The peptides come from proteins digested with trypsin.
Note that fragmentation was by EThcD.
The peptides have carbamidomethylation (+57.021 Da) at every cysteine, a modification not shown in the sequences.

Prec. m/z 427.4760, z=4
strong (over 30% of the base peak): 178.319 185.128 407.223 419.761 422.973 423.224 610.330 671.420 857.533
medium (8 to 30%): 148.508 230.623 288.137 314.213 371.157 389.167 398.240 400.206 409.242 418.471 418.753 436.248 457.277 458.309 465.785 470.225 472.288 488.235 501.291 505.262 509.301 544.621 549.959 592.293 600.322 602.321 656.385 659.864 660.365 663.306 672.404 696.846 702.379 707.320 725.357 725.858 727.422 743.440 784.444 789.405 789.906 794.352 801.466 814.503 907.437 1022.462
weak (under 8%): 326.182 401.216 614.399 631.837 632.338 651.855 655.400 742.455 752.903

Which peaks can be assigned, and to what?
mz,ion
409.242,y7++
465.785,y8++ +L
509.301,y9++ +S
610.330,y11++ +SD
407.223,y11+++
659.864,y12++ +V
801.466,z7
501.291,z9++ +SL
602.321,z11++ +SD
651.855,z12++ +V
702.379,z13++ +T
752.903,z14++ +T
389.167,b4
488.235,b5 +V
505.262,c5
592.293,c6 +S
707.320,c7 +D
794.352,c8 +S
907.437,c9 +L
1022.462,c10 +D
696.846,c13++ +ELK
725.357,c14++ +G
789.405,c15++ +K
371.157,b4-H2O
470.225,b5-H2O
422.973,precursor-H2O++++
423.224,precursor-NH3++++
660.365,y12++ isotope
725.858,c14++ isotope
789.906,c15++ isotope

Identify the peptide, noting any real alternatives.
EGTTVSDSLDELKGKK
ID confidence: 0.99